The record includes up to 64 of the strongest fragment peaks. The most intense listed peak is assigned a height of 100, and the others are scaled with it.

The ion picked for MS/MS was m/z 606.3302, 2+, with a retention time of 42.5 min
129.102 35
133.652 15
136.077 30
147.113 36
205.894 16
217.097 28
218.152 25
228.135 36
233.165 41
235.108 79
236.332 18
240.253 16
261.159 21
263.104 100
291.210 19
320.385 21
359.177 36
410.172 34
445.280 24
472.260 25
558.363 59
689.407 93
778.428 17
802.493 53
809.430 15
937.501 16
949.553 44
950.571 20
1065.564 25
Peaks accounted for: 147.113: y1 +K, 218.152: y2 +A, 445.280: y4 +NI, 558.363: y5 +L, 689.407: y6 +M, 802.493: y7 +L, 949.553: y8 +F, 263.104: b2 +FD, 410.172: b3 +F, 1065.564: b9, 129.102: y1-18, 235.108: a2, 228.135: internal-LN, 233.165: internal-FL-28, 261.159: internal-FL, 359.177: internal-MLN, 472.260: internal-LMLN
ID: FDFLMLNIAK - secure, 99%
Calculated monoisotopic mass: 1210.6420 Da | Error: +3.2 ppm | Cleavages seen: 7 of 9 | Measured neutral mass: 1210.646 Da | Residues whose order the peaks leave open: F1-D2, N7-I8

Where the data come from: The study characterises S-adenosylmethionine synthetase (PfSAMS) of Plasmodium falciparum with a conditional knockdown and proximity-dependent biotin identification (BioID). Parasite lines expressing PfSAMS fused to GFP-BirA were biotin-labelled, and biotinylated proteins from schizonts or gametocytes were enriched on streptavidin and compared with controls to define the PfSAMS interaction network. Sample details: organism: Plasmodium falciparum; strain: NF54; extract: streptavidin pull-down of biotinylated proteins; method: nanoLC-MS/MS Orbitrap Exploris 480 DDA positive mode. The protease used was trypsin. The method of fragmentation was HCD.